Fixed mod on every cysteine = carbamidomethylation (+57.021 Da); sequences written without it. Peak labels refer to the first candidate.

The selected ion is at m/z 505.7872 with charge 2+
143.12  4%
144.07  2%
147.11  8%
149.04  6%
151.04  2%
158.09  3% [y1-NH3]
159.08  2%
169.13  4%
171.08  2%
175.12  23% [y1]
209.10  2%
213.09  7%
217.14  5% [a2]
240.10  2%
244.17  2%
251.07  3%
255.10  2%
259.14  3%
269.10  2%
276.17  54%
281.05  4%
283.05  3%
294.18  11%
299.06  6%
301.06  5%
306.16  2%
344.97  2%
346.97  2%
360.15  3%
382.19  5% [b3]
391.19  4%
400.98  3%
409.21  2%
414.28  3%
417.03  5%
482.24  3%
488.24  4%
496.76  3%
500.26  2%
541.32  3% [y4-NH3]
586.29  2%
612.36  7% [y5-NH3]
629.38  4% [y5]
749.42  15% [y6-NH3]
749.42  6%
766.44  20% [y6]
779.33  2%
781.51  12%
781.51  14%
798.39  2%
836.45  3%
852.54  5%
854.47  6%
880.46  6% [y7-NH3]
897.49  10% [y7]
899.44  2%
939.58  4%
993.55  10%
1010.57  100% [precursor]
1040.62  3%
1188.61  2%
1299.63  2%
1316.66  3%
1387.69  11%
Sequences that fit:
1) IMHAINRR - almost certain
Calculated mass: 1009.5604 Da
Precursor error: -0.5 ppm
Share of listed intensity explained: 43%
Protein: Dipeptidyl peptidase 4 (DPP4, P27487)
Observed mass: 1009.560 Da
Stretches of unproven order: A4-R7

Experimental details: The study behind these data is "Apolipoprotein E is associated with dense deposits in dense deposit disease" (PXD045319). Source species: Homo sapiens. The sample: material: laser-microdissected glomeruli (FFPE kidney biopsy); clinical group: C3 glomerulonephritis. Proteolysis: trypsin.